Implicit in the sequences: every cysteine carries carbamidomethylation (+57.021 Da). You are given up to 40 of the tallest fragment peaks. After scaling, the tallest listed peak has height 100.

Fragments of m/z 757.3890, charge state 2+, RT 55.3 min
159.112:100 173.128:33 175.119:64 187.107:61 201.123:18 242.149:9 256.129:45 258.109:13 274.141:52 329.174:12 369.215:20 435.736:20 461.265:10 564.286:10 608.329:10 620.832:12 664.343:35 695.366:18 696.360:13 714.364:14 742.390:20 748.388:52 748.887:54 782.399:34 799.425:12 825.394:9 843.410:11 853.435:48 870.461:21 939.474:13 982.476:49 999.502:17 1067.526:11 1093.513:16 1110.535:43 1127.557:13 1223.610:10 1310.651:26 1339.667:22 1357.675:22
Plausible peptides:
1. ATTICLLPPCISPA	0.90
PTMs: only the fixed ones
Theoretical neutral mass: 1512.7680 Da
Residues the ladder does not order: A1-T3, I4-P8, P9-C10, I11-S12, P13-A14
Fragment assignments: 187.107 [y2]; 748.887 [precursor-NH3++]; 748.388 [precursor-H2O++]; 274.141 [b3]; 256.129 [b3-H2O]; 870.461 [b8]; 369.215 [b4-H2O]; 1127.557 [b10]

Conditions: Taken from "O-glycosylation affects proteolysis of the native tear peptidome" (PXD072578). Organism: Homo sapiens. Experimental condition: material: tear fluid; extract: endogenous peptides (10 kDa filtrate). The peptides went into the measurement without being digested by a protease. Recorded with HCD fragmentation (instrument: Orbitrap Eclipse).